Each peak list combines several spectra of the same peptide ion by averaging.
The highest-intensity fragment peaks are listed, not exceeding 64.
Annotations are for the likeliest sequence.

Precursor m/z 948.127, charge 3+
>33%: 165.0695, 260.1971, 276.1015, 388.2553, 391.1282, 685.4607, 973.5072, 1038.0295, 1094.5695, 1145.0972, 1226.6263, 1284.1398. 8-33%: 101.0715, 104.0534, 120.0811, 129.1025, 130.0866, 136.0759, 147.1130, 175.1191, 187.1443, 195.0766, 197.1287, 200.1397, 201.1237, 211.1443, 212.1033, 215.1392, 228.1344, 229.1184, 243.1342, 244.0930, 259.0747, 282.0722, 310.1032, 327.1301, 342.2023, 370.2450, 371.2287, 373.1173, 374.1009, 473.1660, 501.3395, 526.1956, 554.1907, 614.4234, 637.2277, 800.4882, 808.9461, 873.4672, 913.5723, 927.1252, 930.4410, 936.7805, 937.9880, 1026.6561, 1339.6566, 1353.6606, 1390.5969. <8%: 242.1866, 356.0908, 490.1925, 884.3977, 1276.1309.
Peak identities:
  147.11 y1 +K
  260.20 y2 +L
  388.26 y3 +Q
  501.34 y4 +I
  614.42 y5 +L
  685.46 y6 +A
  800.49 y7 +D
  913.57 y8 +L
  1026.66 y9 +L
  808.95 y14(2+)
  873.47 y15(2+) +E
  937.99 y16(2+) +E
  973.51 y17(2+) +A
  1038.03 y18(2+) +E
  1094.57 y19(2+) +L
  1145.10 y20(2+) +T
  1226.63 y21(2+) +Y
  1284.14 y22(2+) +D
  276.10 b2 +M[+15.9949]Q
  391.13 b3 +D
  554.19 b4 +Y
  129.10 y1-18
  130.09 y1-17
  242.19 y2-18
  370.25 y3-18
  371.23 y3-17
  212.10 b2-64
  259.07 b2-17
  327.13 b3-64
  373.12 b3-18
  374.10 b3-17
  490.19 b4-64
  637.23 b5-18
  526.20 a4
  187.14 int TL-28
  197.13 int TL-18
  201.12 int LD-28
  215.14 int TL
  229.12 int LD
  243.13 int LE
  244.09 int QD
  342.20 int LLD
  101.07 Q immonium
  104.05 M immonium
  136.08 Y immonium
Match: M[+15.9949]QDYTLEAEEGRDMMLLDALIQLK (confidence 99%)
Molecular formula: C121H200N30O42S3 | Theoretical neutral mass: 2841.3599 Da | Matched intensity: 78%

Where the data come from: Sample source (organism): Escherichia coli. Fragmented using HCD.